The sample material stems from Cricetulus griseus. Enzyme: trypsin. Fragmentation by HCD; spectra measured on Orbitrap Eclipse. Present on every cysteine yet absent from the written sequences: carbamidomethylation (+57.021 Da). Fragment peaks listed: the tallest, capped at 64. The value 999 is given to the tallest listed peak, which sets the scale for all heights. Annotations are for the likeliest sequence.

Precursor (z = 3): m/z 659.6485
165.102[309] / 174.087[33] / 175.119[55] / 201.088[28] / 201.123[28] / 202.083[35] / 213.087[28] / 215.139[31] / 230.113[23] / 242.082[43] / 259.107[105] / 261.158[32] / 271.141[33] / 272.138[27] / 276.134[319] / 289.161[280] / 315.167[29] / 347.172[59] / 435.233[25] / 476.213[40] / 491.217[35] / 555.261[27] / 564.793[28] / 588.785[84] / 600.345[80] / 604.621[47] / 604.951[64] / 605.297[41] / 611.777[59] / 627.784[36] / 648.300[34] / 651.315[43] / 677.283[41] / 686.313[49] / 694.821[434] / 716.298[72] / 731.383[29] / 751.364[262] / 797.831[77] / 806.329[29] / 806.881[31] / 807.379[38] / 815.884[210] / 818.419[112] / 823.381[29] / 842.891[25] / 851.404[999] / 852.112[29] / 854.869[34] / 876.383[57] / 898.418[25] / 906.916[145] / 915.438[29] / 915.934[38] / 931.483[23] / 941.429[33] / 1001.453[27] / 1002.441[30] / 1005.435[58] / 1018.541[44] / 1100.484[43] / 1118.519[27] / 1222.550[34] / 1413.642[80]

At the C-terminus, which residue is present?
The residue is arginine (R).

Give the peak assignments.
m/z 175.119: y1
m/z 289.161: y2
m/z 491.217: y4
m/z 677.283: y6
m/z 806.329: y7
m/z 588.785: y10 2+
m/z 694.821: y12 2+
m/z 751.364: y13 2+
m/z 815.884: y14 2+
m/z 851.404: y15 2+
m/z 915.438: y16 2+
m/z 276.134: b2
m/z 347.172: b3
m/z 476.213: b4
m/z 272.138: y2-NH3
m/z 1002.441: y9-H2O
m/z 686.313: y12-NH3 2+
m/z 806.881: y14-H2O 2+
m/z 807.379: y14-NH3 2+
m/z 842.891: y15-NH3 2+
m/z 906.916: y16-NH3 2+
m/z 259.107: b2-NH3
m/z 201.088: int. AE
m/z 213.087: int. PD
m/z 215.139: int. LT
m/z 915.934: y16 2+ iso1

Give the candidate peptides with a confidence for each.
FQAEIPDRLTEGESDNR
Match probability: 0.99

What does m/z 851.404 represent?
m/z 851.404 is y15 2+: the last 15 residues (AEIPDRLTEGESDNR), charge 2+.

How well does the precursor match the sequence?
+0.1 ppm, based on a calculated m/z of 659.6485.